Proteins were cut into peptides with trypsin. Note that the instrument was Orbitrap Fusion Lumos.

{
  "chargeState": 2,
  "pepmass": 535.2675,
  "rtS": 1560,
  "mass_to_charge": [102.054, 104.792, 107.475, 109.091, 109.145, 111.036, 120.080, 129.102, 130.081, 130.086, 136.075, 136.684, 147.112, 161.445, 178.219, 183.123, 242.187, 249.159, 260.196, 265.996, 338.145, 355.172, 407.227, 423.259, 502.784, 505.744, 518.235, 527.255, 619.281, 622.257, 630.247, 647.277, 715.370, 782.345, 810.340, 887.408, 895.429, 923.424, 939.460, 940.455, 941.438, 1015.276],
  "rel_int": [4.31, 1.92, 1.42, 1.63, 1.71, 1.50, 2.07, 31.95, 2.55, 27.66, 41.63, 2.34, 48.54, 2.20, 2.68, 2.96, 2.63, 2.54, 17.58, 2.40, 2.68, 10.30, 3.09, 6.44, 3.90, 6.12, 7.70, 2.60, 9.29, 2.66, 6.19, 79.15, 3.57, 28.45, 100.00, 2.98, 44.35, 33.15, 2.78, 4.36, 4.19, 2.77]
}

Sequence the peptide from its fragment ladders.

The precursor has m/z 535.2675 and charge 2+, which gives a neutral mass of 1068.520 Da.

y fragments, read from the C-terminus, starting with one water and one proton (19.018):
y1 147.112: +128.094 = K
y2 260.196: +113.084 = L/I
y3 423.259: +163.063 = Y
y5 715.370: +292.111 = possibly E + Y
y7 887.408: +172.038 = possibly D + G
Whole peptide (MH+) minus the last y ion: 182.12 = R with the terminal +26.02

The b-ion series, read from the N-terminus, with a start of 1.007 (one proton):
b1 183.123: +182.116 = R with the terminal +26.02
b3 355.172: +172.049 = possibly D + G
b4 518.235: +163.063 = Y
b5 647.277: +129.042 = E
b6 810.340: +163.063 = Y
b7 923.424: +113.084 = L/I
Mass difference, last b ion to MH+ minus H2O: 128.09 = K

These singly charged ions give only part of the sequence: (+26)-R[172.049 Da]YEYLK. L stands for leucine or isoleucine, which have the same mass.

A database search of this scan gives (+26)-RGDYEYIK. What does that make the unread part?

GD weighs 172.048, for the gap of 172.049.
Its calculated mass is 1068.524 Da, and the precursor gives 1068.520.

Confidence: 0.85
Fragment annotation: 102.05 -> imm E, 129.10 -> y1-H2O, 130.09 -> y1-NH3, 136.08 -> imm Y, 147.11 -> y1, 183.12 -> b1, 242.19 -> y2-H2O, 260.20 -> y2, 338.15 -> b3-NH3, 355.17 -> b3, 423.26 -> y3, 518.24 -> b4, 619.28 -> a5, 630.25 -> b5-NH3, 647.28 -> b5, 715.37 -> y5, 782.35 -> a6, 810.34 -> b6, 887.41 -> y7, 895.43 -> a7, 923.42 -> b7